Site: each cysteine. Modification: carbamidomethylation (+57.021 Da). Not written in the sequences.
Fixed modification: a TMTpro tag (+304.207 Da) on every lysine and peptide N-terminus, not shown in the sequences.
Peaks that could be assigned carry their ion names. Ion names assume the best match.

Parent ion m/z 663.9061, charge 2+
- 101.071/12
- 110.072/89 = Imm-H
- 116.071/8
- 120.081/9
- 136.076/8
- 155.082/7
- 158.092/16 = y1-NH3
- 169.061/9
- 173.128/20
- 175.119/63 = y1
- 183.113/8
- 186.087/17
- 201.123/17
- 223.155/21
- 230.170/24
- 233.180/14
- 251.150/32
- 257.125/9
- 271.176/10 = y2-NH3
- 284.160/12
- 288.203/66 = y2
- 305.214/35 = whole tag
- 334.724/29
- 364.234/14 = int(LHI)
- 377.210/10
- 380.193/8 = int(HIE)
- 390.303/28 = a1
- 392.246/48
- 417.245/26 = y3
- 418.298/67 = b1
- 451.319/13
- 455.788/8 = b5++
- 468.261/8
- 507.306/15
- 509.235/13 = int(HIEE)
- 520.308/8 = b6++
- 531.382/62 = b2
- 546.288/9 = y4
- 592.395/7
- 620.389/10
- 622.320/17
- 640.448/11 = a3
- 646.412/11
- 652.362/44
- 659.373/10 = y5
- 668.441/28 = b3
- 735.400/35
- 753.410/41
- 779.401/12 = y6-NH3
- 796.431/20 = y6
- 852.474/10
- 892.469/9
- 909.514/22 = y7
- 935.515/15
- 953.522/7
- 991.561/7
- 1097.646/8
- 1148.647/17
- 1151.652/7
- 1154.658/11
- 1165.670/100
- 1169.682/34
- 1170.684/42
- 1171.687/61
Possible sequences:
1. LLHIEELR	99%
Molecular formula: C54[13C]7H104N14[15N]2O16
Matched intensity: 42%
Cleavages seen: 7 of 7
Protein: RNA transcription, translation and transport factor protein (RTRAF, Q9Y224)
Location: 206-213
Taxon: Homo sapiens
Order taken from the database: none

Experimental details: The sample originates from Homo sapiens. Time-resolved IMPRINTS-CETSA (thermal shift proteomics) study of PC3 prostate cancer cells treated with 1 mM gemfibrozil, to find proteins whose thermal stability changes over time after treatment. DMSO control and four treatment times (30 min, 2 h, 6 h, 12 h) in three biological replicates were TMT16-multiplexed per heating temperature and fractionated before LC-MS. Experimental condition: strain: PC3; fraction: 12. Cleavage enzyme: trypsin. Mass spectrometer Q Exactive, fragmentation HCD.